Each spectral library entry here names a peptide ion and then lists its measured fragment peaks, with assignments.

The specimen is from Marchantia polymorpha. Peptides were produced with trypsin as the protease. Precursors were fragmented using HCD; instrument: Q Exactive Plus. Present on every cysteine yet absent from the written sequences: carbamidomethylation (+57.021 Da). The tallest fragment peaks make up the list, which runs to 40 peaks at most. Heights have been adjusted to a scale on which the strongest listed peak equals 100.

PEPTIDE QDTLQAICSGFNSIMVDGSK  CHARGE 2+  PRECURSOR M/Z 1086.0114
101.071	14	a1
120.081	15	imm. F
129.102	13	y1-18
147.112	21	y1
242.149	25	int LQ
244.092	20	b2
291.166	37	y3
313.187	16	int LQA
327.129	25	b3-18
343.195	14	int TLQ
345.139	25	b3
395.190	12	?
406.191	57	y4
413.202	14	?
440.212	17	b4-18
441.197	27	b4-17
458.222	29	b4
505.261	33	y5
529.260	15	?
569.256	22	b5-17
586.281	14	b5
636.298	51	y6
639.307	12	b6-18
640.291	56	b6-17
657.317	25	b6
699.396	12	?
749.380	19	y7
753.372	12	b7-17
770.423	19	?
836.411	20	y8
950.449	22	y9
1076.994	19	prec-18^2
1154.545	31	y11
1241.580	47	y12
1242.560	21	?
1401.602	100	y13
1514.687	53	y14
1585.729	57	y15
1586.710	29	?
1713.736	17	?
Confidence in the match: 0.99

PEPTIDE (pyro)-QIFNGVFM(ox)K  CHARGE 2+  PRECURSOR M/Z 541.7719
103.054	2	?
116.082	15	?
120.081	100	imm. F
129.065	4	?
129.102	8	y1-18
130.086	5	y1-17
136.075	2	?
147.112	13	y1
165.102	2	?
172.071	2	int NG
197.128	21	a2
214.085	4	?
217.097	7	?
225.123	3	b2
230.149	4	y2-64
262.117	12	int FN
263.139	5	?
271.139	3	int NGV
294.147	15	y2
295.110	5	int FM(ox)
319.140	3	int FNG
332.108	2	?
372.192	4	b3
373.186	12	?
377.217	9	y3-64
389.200	3	?
401.182	3	?
412.191	2	?
421.198	3	y7-17^2
441.215	32	y3
533.307	11	y5-64
597.304	25	y5
630.323	6	?
642.321	2	b6
647.349	10	y6-64
694.320	9	y6-17
711.346	15	y6
777.389	4	?
841.384	3	y7-17
858.411	4	y7
Confidence in the match: 0.99

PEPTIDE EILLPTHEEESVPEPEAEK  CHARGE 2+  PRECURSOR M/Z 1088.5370
120.949	8	?
121.005	8	?
147.112	9	y1
215.139	13	a2
227.102	11	int PE
243.133	51	b2
258.144	14	y2-18
276.155	10	y2
298.139	8	int PEA
338.207	19	b3-18
347.192	21	y3
356.217	79	b3
427.183	11	int EPEA
469.301	11	b4
573.287	77	y5
653.276	9	int PEPEAE
755.334	12	y13^2
799.381	100	y7
845.384	8	y15-18^2
854.387	88	y15^2
891.384	12	?
900.438	9	?
909.394	15	?
910.929	29	y16^2
967.468	13	y17^2
985.478	10	y9
987.470	9	?
1079.530	46	prec-18^2
1135.486	9	?
1150.532	10	?
1191.585	8	b10
1243.573	9	y11
1278.619	8	b11
1359.680	31	b12-18
1372.603	10	y12
1377.685	24	b12
1509.668	9	y13
1547.767	30	?
1603.780	19	b14
1707.771	64	y15
Confidence in the match: 0.99

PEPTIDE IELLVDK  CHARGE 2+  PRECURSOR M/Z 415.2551
102.055	9	imm. E
117.066	10	?
129.102	22	y1-18
130.086	14	y1-17
143.117	8	?
145.061	9	?
147.112	36	y1
157.133	34	?
175.119	7	?
185.128	10	?
185.165	10	int LV-28
197.128	10	?
199.180	17	int LL-28
213.159	6	int LV
215.138	100	a2
227.175	30	int LL
243.133	81	b2
244.132	9	y2-18
258.144	9	?
260.196	17	?
262.139	58	y2
296.196	16	?
328.185	5	int LVD
338.207	8	b3-18
344.975	17	?
356.217	26	b3
361.207	54	y3
373.279	5	?
427.290	9	?
441.268	7	int LLVD
458.306	10	?
474.290	25	y4
474.334	10	?
573.397	45	?
587.374	88	y5
644.370	29	?
686.474	8	?
698.404	14	y6-18
716.416	71	y6
743.498	10	?
Confidence in the match: 0.99